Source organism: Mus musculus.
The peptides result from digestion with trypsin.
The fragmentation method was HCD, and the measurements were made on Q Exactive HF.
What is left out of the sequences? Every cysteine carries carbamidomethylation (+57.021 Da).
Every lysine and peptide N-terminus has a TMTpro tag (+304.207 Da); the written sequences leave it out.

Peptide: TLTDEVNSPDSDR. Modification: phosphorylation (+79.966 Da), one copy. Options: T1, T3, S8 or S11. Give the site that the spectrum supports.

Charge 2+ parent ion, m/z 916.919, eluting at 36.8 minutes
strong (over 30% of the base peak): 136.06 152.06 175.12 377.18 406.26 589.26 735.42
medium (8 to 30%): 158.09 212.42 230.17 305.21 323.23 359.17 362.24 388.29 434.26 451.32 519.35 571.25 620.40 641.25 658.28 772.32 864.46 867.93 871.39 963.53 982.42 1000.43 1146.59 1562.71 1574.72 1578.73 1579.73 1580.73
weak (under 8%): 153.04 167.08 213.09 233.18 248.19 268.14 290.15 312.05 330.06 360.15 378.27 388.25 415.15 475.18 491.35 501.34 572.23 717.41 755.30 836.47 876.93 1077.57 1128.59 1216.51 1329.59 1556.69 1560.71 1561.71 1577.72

The answer is S8, corresponding to TLTDEVNS(ph)PDSDR. There is a fit between y3 at 377.18 and y5 at 589.26 and S8, and none between y3 at 377.18 and y5 at 589.26 and S11. Looking at b4 at 735.42, b5 at 864.46 and b6 at 963.53, the match is with S8, not with T3. b1 at 406.26, b4 at 735.42 and b5 at 864.46 can be explained by S8 but not by T1.

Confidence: 0.99
Marked peaks: 175.12: y1, 290.15: y2, 377.18: y3, 589.26: y5, 406.26: b1, 519.35: b2, 620.40: b3, 735.42: b4, 864.46: b5, 963.53: b6, 1077.57: b7, 158.09: y1-NH3, 359.17: y3-H2O, 360.15: y3-NH3, 475.18: y4-NH3, 571.25: y5-H2O, 572.23: y5-NH3, 658.28: y6-H3PO4, 772.32: y7-H3PO4, 871.39: y8-H3PO4, 1000.43: y9-H3PO4, 1216.51: y11-H3PO4, 1329.59: y12-H3PO4, 501.34: b2-H2O, 717.41: b4-H2O, 1146.59: b8-H3PO4, 378.27: a1, 491.35: a2, 836.47: a5, 867.93: p-H3PO4²⁺, 213.09: PD internal, 415.15: PDSD internal, 305.21: intact tag